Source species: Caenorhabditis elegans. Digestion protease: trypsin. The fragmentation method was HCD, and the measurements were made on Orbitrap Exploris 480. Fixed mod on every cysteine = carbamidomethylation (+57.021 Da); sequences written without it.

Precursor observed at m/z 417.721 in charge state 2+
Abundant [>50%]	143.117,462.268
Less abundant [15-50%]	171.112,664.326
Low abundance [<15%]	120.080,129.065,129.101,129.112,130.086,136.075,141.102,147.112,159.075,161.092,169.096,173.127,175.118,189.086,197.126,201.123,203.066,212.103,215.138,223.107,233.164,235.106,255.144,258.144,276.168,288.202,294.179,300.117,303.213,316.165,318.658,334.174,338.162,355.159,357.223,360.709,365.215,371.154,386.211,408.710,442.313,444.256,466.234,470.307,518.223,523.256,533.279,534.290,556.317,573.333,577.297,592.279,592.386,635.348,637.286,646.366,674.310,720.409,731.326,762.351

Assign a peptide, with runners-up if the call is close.
GLSDPAFK
Confidence: secure, 99%
Could also be: none

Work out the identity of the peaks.
120.08 → imm F
129.10 → y1-H2O
130.09 → y1-NH3
141.10 → int PA-CO
143.12 → a2
147.11 → y1
169.10 → int PA
171.11 → b2
173.13 → int LS-CO
201.12 → int LS
203.07 → int SD
258.14 → b3
276.17 → y2-H2O
294.18 → y2
300.12 → int SDP
316.17 → int PAF
355.16 → b4-H2O
365.22 → y3
371.15 → int SDPA
408.71 → precursor-H2O++
444.26 → y4-H2O
462.27 → y4
577.30 → y5
664.33 → y6